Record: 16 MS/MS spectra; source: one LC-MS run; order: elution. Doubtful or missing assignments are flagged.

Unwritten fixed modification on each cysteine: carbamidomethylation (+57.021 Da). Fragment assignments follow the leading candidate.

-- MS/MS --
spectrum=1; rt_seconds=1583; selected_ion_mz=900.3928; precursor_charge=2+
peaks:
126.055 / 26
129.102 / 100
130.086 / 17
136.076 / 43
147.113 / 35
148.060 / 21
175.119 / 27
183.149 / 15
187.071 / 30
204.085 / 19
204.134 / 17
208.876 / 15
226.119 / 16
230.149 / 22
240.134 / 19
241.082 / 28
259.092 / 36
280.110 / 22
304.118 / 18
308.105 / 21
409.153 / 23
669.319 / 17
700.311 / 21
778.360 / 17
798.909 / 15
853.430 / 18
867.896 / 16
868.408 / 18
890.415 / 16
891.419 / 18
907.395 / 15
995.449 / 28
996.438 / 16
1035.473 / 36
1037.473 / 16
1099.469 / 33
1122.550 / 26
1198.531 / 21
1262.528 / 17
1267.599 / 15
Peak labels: 129.102 y1-H2O | 136.076 immonium Y | 1035.473 y9-CH4SO | 147.113 y1 | 1099.469 y9 | 409.153 b3 | 280.110 a2 | 308.105 b2 | 1198.531 y10-CH4SO | 700.311 b5 | 130.086 y1-NH3 | 1262.528 y10 | 669.319 y5 | 867.896 parent-CH4SO++
Best match: CFTKYPEGM(ox)PDYFK at M+1
Assignment confidence: 0.75
Next best: something unlisted (confidence 0.25)

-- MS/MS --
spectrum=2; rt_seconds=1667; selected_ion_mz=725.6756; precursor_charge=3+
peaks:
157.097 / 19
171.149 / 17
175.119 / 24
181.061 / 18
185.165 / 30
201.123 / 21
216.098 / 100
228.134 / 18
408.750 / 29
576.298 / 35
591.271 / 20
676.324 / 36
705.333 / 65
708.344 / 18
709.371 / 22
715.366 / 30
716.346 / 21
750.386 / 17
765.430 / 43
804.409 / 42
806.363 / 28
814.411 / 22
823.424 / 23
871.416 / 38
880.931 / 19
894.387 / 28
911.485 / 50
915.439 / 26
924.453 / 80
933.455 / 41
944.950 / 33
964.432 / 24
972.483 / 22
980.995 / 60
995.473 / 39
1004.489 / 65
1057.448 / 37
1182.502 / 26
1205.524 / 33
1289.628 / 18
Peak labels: 676.324 y5 | 1205.524 y10 | 175.119 y1 | 964.432 y17-NH3++ | 228.134 b2
Best match: NLQAQLNNAPASCNPPCFR at M+3
Assignment confidence: 0.50
Next best: SPTFDEIDRSDPVAFHNAR at M+1 (confidence 0.05); something unlisted (confidence 0.45)
Another sequence also explains some of the peaks.

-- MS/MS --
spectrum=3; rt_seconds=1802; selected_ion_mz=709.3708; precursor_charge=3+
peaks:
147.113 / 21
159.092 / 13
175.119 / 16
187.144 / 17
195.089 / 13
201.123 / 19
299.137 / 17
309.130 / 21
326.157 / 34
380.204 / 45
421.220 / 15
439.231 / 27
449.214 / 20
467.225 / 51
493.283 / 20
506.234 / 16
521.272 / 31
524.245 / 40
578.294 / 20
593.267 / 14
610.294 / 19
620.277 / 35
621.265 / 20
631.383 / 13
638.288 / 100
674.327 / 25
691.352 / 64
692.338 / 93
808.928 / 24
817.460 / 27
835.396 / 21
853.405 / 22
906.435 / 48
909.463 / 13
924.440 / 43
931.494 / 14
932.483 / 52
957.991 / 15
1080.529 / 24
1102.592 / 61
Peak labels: 1102.592 y9 | 932.483 y7 | 924.440 b9 | 817.460 y6 | 1080.529 b11 | 853.405 b8 | 147.113 y1 | 835.396 b8-H2O | 201.123 b2 | 159.092 immonium W | 631.383 y5
Best match: VTIHGEESAVGLDWNELKK at M+1
Assignment confidence: 0.99
Next best: none found

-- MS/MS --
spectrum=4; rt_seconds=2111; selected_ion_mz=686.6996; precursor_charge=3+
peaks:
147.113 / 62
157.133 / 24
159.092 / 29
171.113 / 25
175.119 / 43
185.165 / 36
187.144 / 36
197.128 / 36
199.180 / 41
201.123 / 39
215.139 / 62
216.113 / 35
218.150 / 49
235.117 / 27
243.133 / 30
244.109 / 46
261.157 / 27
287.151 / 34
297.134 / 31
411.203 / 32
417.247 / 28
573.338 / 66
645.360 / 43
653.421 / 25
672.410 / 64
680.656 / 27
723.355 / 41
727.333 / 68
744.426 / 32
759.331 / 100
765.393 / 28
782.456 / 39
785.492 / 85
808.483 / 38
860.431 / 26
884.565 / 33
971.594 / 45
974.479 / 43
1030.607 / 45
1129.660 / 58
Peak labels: 147.113 y1 | 645.360 y6 | 782.456 b8 | 744.426 y7 | 261.157 y2 | 653.421 b7
Best match: RLAIGAAECQELVGDVLNK at M+2
Assignment confidence: 0.80
Next best: something unlisted (confidence 0.20)

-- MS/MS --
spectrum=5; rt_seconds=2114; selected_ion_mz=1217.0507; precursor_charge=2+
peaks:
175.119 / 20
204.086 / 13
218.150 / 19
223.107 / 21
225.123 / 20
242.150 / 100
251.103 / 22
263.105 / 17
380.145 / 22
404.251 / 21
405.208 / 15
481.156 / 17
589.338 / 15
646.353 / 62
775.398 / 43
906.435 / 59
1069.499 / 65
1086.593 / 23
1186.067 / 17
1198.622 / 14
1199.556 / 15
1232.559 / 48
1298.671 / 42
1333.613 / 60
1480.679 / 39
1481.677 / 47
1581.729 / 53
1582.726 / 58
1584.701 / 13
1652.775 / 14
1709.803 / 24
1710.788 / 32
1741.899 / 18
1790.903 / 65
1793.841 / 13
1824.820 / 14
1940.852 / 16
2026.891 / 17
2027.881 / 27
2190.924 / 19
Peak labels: 242.150 b2 | 1333.613 y12 | 1582.726 y14 iso1 | 1581.729 y14 | 1481.677 y13 iso1 | 1480.679 y13 | 2027.881 y19 iso1 | 1709.803 y16 | 404.251 y4 | 225.123 b2-NH3 | 218.150 y2 | 2026.891 y19 | 481.156 int YSDD | 405.208 b3 | 589.338 y6 | 1652.775 y15 | 1824.820 y17
Best match: LQYSDDGATFSYYMEAGQSVAK at M+2
Assignment confidence: 0.99
Next best: none found
Protein match: Uncharacterized protein (pdam_00017406, A0A3M6V513)

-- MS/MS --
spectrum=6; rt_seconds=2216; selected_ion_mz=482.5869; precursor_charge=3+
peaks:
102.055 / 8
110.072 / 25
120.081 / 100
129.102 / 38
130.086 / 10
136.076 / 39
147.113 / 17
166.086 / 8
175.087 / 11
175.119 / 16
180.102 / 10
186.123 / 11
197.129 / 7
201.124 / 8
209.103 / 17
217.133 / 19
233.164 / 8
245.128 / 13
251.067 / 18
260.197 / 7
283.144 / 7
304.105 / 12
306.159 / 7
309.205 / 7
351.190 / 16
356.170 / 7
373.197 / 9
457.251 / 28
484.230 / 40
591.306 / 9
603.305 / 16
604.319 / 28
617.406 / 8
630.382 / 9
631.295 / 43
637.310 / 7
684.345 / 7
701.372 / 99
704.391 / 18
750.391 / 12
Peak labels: 120.081 immonium F | 701.372 y7 | 631.295 b5 | 484.230 b4 | 457.251 y5 | 604.319 y6 | 110.072 immonium H | 217.133 int PF-CO | 209.103 b2 | 175.119 y1 | 603.305 a5 | 351.190 y7++ | 245.128 int PF | 684.345 y7-NH3 | 356.170 b3
Best match: HAFQFIPFGAGPR at M+1
Assignment confidence: 0.99
Next best: none found

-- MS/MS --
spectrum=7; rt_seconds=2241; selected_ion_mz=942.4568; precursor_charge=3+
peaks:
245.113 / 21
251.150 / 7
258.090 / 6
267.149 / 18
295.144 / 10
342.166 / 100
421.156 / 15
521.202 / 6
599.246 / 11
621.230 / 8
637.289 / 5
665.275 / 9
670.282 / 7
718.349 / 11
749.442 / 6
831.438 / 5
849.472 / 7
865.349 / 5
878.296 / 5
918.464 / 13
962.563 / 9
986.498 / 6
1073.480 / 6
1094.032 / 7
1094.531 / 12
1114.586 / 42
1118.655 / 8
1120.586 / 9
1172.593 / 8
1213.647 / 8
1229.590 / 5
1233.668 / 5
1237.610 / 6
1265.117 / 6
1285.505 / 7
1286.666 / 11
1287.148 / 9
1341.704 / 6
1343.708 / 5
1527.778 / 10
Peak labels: 1114.586 y11 | 267.149 a2 | 918.464 y9 | 1094.531 y20++ iso1 | 718.349 y7 | 295.144 b2 | 1527.778 y14 | 1213.647 y12 | 1094.032 y20++ | 986.498 y18++ | 1265.117 y24++ | 1341.704 y13 | 1229.590 y23++ | 637.289 b6 | 831.438 y8
Best match: FFADGVSQGSYHWQVPVSISSSANPR at M+2
Assignment confidence: 0.90
Next best: none found

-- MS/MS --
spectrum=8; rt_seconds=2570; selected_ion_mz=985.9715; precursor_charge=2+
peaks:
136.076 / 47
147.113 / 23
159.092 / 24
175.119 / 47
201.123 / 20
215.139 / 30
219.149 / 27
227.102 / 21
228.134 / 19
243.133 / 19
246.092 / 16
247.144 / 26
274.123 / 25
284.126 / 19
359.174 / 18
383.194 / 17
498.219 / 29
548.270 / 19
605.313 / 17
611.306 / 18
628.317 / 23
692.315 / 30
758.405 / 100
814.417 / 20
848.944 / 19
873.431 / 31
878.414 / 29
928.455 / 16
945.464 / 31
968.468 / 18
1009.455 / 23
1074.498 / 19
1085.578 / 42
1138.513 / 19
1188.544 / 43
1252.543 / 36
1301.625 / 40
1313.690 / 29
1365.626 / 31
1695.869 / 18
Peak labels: 175.119 y1 | 1188.544 y11-CH4SO | 1301.625 y12-CH4SO | 1252.543 y11 | 945.464 y9-CH4SO | 1365.626 y12 | 692.315 y6 | 878.414 y8 | 219.149 a2 | 247.144 b2 | 628.317 y6-CH4SO | 1009.455 y9 | 814.417 y8-CH4SO | 1074.498 y10-CH4SO | 359.174 int MNL | 605.313 b5
Best match: FVMNLLNEMSVGM(ox)QANR at M+1
Assignment confidence: 0.99
Next best: none found

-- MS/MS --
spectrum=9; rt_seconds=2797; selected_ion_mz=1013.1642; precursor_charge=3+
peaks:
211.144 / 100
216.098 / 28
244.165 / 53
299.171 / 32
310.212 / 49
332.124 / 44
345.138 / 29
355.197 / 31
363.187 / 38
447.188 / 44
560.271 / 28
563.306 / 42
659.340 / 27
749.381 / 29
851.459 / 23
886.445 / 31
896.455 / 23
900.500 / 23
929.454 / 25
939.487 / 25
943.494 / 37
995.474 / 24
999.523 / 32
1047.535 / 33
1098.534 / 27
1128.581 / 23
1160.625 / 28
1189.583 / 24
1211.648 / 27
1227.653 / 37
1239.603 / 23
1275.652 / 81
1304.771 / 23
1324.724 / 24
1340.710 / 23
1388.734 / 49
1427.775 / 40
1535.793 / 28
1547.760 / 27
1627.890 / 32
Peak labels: 1275.652 y10 | 332.124 b3-H2O | 447.188 b4 | 563.306 y5 | 363.187 y3 | 943.494 y16++ | 999.523 y8 | 886.445 y7 | 749.381 y6 | 560.271 b5 | 1547.760 y13 | 1128.581 y9
Best match: DSFPLM(ox)WEQPLKGNTFELHWSITDK at M+2
Assignment confidence: 0.80
Next best: DSFPLMW(ox)EQPLKGNTFELHWSITDK at M+2 (confidence 0.10)
The doubt is over which residue is modified.
Protein match: Choloylglycine hydrolase/NAAA C-terminal domain-containing protein (PMEA_00025236, A0AAU9XLV9)

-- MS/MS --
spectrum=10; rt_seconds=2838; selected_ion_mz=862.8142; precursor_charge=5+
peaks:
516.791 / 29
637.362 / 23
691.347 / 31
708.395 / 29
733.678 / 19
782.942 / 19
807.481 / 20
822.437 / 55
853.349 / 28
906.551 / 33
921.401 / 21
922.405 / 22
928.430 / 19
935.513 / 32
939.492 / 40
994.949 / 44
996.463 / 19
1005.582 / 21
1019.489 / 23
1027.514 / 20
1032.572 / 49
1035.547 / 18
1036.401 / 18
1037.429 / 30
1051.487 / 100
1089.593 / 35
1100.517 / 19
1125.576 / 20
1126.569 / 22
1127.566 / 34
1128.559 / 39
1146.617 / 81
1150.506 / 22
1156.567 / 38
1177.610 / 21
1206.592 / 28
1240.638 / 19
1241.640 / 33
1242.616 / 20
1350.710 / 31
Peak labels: 1051.487 b18++ | 1146.617 y11 | 822.437 y7 | 1032.572 y9 | 994.949 b17++ | 1156.567 b20++ | 1089.593 y10 | 935.513 y8 | 1350.710 y13 | 708.395 y6 | 516.791 y9++ | 637.362 y5 | 921.401 b16++ | 733.678 b19+++
Best match: ADQIAHM(ox)EGTDKHIDYFLPIVADCEAGFGGPLNAFELTK at M+3
Assignment confidence: 0.85
Next best: something unlisted (confidence 0.15)

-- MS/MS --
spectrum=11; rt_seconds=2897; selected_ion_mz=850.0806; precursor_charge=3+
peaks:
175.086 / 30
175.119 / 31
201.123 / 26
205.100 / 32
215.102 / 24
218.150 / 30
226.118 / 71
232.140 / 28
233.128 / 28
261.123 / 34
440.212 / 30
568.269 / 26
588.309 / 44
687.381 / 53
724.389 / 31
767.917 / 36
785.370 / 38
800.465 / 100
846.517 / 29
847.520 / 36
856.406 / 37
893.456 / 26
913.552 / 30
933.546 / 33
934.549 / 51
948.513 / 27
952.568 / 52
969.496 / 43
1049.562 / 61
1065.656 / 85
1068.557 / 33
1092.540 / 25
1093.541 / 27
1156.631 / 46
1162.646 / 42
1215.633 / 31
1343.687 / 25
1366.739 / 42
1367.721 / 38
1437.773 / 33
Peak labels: 969.496 y9 | 785.370 y7 | 856.406 y8 | 1068.557 y10 | 1215.633 y11 | 1093.541 y20++ | 1343.687 y12 | 215.102 b2
Best match: VDFGSNNEELVQFVLAHMGQGQK at M+1
Assignment confidence: 0.85
Next best: something unlisted (confidence 0.15)

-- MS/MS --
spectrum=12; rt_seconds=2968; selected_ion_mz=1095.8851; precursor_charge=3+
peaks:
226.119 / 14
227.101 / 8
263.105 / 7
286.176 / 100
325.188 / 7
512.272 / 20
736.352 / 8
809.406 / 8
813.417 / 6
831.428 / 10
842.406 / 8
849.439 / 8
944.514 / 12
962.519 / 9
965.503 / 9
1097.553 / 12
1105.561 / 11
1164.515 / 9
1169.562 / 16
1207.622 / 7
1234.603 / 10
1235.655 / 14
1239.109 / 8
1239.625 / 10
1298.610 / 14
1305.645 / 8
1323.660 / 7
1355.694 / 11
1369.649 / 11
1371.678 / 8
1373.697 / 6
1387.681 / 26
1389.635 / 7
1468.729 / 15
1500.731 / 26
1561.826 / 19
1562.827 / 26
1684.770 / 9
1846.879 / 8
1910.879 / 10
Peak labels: 286.176 y3 | 1387.681 b25++ | 1500.731 b27++ | 512.272 y5 | 1169.562 y11 | 1298.610 y12 | 944.514 b9-H2O | 1105.561 y11-CH4SO | 1369.649 y13 | 831.428 b8-H2O | 1234.603 y12-CH4SO | 965.503 y9 | 962.519 b9 | 809.406 y8 | 849.439 b8 | 227.101 int EP | 1239.109 b22++ | 736.352 b7 | 1305.645 y13-CH4SO
Best match: FTLSATDLLKPDCVLELAEGM(ox)RPAEPEPAV
Assignment confidence: 0.90
Next best: none found
Mass error: +0.8 ppm

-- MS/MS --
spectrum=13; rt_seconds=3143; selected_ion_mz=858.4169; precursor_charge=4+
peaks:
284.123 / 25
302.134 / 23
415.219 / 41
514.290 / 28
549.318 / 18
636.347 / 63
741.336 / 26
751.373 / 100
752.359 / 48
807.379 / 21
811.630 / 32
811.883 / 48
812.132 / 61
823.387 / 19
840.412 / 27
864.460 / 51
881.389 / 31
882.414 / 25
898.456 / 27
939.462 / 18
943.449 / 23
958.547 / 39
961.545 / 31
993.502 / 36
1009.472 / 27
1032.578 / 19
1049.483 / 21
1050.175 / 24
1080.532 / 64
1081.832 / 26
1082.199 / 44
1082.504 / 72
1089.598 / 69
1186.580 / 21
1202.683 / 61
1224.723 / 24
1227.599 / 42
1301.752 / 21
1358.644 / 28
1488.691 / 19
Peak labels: 751.373 y6 | 1080.532 y9 | 636.347 y5 | 812.132 y27++++ iso2 | 864.460 y7 | 811.883 y27++++ iso1 | 1227.599 y10 | 993.502 y8 | 811.630 y27++++ | 1358.644 y11 | 1009.472 b26+++ | 1081.832 y27+++ | 1049.483 y26+++ | 549.318 y4
Best match: LAPPLEGEEEKEEVDFKEMFSELDSFVQR at M+3
Assignment confidence: 0.90
Next best: none found

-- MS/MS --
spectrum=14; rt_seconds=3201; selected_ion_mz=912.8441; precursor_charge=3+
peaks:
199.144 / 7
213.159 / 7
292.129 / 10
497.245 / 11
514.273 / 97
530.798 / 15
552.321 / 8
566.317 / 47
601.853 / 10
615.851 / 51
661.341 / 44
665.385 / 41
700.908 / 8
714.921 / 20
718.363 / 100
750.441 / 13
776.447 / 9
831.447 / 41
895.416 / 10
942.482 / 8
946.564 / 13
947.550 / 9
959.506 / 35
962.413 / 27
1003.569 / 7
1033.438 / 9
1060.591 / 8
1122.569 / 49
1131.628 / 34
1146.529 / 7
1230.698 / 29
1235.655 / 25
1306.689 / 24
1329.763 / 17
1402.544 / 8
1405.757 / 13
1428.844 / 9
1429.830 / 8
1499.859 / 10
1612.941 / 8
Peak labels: 718.363 y6 | 514.273 y4 | 615.851 b13++ | 1122.569 y9 | 566.317 b12++ | 661.341 y5 | 665.385 b14++ | 831.447 y7 | 959.506 y8 | 1131.628 b12 | 1230.698 b13 | 1235.655 y10 | 1306.689 y11 | 714.921 b15++ | 1329.763 b14 | 530.798 b11++ | 750.441 b16++ | 1405.757 y12 | 497.245 y4-NH3 | 1499.859 b16 | 292.129 int YQ | 1428.844 b15 | 776.447 b7 | 1060.591 b11 | 1612.941 b17 | 942.482 y8-NH3 | 1003.569 b10 | 199.144 int VV
Best match: VALQHNLGLGGAVVVALYQLGFPNQR at M+2
Assignment confidence: 0.99
Next best: none found

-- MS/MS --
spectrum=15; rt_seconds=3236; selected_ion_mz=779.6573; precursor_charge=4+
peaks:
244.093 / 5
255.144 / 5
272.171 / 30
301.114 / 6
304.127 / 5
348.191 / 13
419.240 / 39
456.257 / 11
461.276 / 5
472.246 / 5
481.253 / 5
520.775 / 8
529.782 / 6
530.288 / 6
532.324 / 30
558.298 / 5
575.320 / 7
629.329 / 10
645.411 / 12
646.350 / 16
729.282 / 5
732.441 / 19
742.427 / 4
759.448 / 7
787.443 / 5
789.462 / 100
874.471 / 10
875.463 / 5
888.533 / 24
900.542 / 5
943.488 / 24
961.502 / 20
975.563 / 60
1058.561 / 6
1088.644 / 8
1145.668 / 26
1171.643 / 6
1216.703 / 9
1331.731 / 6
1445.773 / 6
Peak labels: none made
Best match: none found

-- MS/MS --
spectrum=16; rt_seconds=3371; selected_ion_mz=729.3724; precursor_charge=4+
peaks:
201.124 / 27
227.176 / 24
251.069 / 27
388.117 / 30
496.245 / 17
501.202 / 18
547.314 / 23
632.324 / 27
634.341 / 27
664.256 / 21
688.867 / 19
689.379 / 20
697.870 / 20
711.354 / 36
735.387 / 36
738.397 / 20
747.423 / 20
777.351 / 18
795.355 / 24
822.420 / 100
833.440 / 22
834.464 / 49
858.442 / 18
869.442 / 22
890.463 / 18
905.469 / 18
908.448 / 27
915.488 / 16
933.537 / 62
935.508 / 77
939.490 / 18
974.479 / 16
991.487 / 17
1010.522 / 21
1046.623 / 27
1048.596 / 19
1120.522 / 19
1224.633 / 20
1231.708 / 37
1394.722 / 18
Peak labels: 632.324 y6 | 869.442 y17++ | 1010.522 y10 | 697.870 y14++ | 1224.633 y12 | 738.397 y15-H2O++ | 688.867 y14-H2O++ | 939.490 y9 | 1394.722 y14 | 974.479 b10-H2O
Best match: QFGFPVGSATLADEVGIDVAAHVAEDLGK at M+1
Assignment confidence: 0.60
Next best: something unlisted (confidence 0.40)

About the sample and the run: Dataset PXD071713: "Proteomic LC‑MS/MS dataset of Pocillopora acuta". The sample was prepared from Pocillopora acuta. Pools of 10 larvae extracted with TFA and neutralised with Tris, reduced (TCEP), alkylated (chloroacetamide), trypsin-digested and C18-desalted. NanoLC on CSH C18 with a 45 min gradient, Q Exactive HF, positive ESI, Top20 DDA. Conditions of this sample: material: whole larvae (pool of 10); time: stage 4 settler. Cleavage enzyme: trypsin. Fragmentation: HCD; instrument: Q Exactive HF.